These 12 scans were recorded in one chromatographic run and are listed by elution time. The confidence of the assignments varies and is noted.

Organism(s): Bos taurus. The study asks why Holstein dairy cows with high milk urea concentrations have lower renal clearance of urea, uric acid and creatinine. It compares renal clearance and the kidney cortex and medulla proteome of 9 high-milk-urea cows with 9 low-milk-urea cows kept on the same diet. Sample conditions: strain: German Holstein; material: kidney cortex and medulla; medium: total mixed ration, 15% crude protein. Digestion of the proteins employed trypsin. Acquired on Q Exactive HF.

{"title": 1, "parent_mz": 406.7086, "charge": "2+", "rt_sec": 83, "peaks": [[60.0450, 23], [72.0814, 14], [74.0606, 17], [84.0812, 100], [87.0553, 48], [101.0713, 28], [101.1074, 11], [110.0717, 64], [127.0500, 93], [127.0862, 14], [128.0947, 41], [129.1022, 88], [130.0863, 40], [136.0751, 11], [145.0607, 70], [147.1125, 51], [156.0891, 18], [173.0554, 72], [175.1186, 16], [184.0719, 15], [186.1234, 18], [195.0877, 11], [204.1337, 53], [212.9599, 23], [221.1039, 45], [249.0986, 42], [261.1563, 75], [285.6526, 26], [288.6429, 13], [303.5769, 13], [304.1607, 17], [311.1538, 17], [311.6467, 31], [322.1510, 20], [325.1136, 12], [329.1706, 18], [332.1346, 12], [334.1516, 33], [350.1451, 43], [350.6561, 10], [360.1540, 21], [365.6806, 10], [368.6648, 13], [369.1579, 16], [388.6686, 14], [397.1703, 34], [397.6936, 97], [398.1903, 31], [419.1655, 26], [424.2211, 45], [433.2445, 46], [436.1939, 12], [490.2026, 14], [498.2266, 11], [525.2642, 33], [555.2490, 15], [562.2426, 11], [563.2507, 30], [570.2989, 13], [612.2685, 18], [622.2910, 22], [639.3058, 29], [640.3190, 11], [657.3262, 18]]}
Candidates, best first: not identified

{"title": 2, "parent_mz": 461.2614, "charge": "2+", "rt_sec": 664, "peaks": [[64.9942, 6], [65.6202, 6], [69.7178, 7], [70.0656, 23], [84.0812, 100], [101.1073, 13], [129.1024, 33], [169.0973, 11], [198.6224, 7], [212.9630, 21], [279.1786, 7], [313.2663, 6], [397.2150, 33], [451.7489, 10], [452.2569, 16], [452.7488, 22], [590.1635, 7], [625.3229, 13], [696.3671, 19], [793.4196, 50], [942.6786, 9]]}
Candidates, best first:
1. KPATSYVR (85%)
Modifications: none | Elemental formula: C41H68N12O12 | Mass error: +0.3 ppm | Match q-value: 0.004 | Source protein: Large ribosomal subunit protein eL28 (RPL28, Q3T0L7) | Position in protein: 72-79
Explained peaks: P immonium at 70.0656, K-NH3 immonium at 84.0812, a1 at 101.1073, int(PA) at 169.0973, b3-H2O at 279.1786, y7^2+ at 397.2150, precursor-H2O^2+ at 452.2569, precursor-NH3^2+ at 452.7488, y5 at 625.3229, y6 at 696.3671, y7 at 793.4196

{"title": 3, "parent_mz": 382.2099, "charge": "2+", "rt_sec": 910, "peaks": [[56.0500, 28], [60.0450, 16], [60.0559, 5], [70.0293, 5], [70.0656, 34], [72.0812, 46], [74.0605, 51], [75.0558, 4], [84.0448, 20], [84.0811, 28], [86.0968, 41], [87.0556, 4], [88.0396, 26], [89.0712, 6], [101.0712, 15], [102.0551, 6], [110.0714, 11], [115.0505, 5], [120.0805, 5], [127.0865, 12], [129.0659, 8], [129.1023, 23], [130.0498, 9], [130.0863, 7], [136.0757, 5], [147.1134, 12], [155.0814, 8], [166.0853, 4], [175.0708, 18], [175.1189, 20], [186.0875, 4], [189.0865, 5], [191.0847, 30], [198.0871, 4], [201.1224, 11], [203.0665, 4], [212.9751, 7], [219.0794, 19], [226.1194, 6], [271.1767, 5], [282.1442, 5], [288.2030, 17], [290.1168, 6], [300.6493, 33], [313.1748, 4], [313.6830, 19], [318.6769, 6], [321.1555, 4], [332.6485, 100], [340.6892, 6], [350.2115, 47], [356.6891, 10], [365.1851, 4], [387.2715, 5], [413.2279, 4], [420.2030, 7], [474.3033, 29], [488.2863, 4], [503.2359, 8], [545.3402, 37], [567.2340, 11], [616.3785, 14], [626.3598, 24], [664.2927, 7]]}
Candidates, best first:
1. M[Oxidation]AASVIR (95%)
Modifications: oxidation on M1 | Elemental formula: C31H58N10O10S | Mass error: -0.7 ppm | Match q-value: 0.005 | Source protein: 2-hydroxyacyl-CoA lyase 1 (HACL1, F1MVP8) | Position in protein: 208-214
Explained peaks: S immonium at 60.0450, V immonium at 72.0812, L/I immonium at 86.0968, b2-CH4SO at 155.0814, y1 at 175.1189, a2 at 191.0847, b2 at 219.0794, b3-CH4SO at 226.1194, y2-NH3 at 271.1767, y2 at 288.2030, b3 at 290.1168, precursor-CH4SO^2+ at 350.2115, y3 at 387.2715, y4 at 474.3033, y5 at 545.3402, y6 at 616.3785

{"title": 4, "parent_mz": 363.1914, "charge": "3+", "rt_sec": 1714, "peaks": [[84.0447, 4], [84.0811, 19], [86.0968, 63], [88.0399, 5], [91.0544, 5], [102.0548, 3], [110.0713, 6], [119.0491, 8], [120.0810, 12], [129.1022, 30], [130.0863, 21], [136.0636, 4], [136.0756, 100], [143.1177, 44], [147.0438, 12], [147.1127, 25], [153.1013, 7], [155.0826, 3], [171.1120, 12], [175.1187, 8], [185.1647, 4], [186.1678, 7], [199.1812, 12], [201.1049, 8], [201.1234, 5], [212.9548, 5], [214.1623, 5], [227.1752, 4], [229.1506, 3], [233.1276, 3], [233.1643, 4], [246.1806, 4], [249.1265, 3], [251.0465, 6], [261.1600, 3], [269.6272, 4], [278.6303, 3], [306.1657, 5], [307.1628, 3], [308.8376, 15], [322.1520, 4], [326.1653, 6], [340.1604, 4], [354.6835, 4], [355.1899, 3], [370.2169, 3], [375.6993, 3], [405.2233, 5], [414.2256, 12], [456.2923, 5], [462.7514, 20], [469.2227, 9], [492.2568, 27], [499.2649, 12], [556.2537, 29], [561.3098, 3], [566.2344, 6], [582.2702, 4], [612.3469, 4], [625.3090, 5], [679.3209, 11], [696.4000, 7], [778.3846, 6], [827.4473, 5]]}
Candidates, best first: no peptide assigned

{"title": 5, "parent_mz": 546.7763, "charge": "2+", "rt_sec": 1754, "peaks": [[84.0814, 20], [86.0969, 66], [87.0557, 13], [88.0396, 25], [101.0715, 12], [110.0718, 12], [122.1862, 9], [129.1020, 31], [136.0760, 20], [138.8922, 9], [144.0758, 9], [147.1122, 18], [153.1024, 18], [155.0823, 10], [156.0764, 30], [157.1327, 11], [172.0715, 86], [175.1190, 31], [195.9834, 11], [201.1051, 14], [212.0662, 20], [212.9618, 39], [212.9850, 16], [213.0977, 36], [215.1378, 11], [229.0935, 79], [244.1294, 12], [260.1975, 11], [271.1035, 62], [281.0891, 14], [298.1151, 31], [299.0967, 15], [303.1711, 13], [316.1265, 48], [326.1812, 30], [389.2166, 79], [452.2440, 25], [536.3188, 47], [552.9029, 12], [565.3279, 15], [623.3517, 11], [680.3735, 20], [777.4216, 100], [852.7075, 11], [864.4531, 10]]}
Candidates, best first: no peptide assigned

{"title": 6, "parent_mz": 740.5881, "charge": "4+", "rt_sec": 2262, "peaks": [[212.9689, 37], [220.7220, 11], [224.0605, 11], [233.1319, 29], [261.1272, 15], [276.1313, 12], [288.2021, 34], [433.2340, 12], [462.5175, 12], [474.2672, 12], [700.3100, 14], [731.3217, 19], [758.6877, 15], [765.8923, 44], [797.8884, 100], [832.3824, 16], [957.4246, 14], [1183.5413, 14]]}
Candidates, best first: unassigned

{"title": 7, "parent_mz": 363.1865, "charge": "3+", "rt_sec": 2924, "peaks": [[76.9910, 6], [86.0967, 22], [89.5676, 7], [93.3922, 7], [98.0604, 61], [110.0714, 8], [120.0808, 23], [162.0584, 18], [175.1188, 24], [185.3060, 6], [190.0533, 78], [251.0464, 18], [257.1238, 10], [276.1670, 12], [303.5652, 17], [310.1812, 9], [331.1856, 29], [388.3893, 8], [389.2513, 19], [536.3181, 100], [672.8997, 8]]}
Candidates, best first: no peptide assigned

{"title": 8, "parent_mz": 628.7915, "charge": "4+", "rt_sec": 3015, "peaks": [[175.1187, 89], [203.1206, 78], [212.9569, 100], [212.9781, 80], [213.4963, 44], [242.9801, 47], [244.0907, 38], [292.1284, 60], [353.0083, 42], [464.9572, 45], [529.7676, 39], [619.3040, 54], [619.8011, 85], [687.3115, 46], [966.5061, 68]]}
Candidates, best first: none found

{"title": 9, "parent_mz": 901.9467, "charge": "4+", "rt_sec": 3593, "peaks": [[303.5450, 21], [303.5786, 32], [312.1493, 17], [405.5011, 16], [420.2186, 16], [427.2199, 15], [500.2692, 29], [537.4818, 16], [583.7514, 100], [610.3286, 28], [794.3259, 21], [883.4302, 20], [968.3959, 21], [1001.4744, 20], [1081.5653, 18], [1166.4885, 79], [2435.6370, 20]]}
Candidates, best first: no peptide assigned

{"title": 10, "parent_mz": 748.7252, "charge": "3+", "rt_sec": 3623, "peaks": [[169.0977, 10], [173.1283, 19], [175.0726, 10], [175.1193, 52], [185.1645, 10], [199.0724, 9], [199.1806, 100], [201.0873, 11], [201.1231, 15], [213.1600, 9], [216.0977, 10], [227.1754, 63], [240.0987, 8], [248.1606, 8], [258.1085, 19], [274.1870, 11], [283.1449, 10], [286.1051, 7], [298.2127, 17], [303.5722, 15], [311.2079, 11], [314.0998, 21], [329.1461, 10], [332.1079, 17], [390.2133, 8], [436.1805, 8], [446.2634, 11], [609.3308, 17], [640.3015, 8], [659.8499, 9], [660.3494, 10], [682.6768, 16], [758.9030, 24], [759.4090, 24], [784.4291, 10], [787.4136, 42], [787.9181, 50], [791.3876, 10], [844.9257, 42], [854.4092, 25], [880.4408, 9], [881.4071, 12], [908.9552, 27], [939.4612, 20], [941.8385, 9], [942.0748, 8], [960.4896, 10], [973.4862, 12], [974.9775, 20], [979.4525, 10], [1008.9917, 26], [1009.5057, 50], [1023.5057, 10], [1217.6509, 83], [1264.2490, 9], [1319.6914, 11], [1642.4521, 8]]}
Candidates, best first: not identified

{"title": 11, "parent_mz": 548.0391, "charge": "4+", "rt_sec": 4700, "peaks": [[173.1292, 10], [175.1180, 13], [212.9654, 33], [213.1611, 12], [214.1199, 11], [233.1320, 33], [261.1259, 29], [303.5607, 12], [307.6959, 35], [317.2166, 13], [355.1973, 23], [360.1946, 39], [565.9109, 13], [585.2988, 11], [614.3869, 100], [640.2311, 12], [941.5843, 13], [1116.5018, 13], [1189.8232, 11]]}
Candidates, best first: no reliable match

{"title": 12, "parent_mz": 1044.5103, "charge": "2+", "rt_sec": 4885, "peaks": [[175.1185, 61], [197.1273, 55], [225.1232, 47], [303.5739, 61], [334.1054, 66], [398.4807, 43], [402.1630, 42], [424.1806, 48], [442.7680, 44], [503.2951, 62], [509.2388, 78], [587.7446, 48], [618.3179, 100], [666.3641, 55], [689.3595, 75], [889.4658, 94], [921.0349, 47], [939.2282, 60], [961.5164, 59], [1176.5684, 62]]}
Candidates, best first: unknown